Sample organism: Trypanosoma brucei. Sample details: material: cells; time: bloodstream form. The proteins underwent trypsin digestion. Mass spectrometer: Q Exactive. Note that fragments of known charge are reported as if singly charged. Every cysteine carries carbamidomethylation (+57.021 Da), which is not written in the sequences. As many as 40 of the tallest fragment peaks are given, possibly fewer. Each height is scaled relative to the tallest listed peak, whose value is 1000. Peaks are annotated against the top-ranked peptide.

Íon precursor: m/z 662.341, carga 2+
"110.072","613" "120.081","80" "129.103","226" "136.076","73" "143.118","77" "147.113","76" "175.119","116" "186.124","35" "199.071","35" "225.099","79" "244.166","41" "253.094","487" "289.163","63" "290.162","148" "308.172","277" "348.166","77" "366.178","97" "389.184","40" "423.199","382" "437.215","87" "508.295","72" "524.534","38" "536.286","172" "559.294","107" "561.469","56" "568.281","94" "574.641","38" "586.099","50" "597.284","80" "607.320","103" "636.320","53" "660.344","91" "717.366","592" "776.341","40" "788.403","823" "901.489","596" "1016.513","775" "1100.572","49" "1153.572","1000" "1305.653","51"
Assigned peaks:
y1: 175.119
y3: 289.163
y6: 559.294
y7: 660.344
y8: 717.366
y9: 788.403
y10: 901.489
y11: 1016.513
y12: 1153.572
b3: 308.172
b4: 423.199
b5: 536.286
b6: 607.320
y12-H2O++: 568.281
b3-H2O: 290.162
a2: 143.118
int HD-CO: 225.099
int HD: 253.094
int HDL: 366.178
int HDLA: 437.215
immonium H: 110.072
Best match: AVHDLAGTGNVGGR (near certain, 99%)
PTMs: none
Elemental formula: C54H90N20O19
Calculated mass: 1322.6691 Da
Bond coverage: 9 of 13
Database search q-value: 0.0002
Taxon: Trypanosoma brucei
Residues the ladder does not order: A1-V2, G9-V11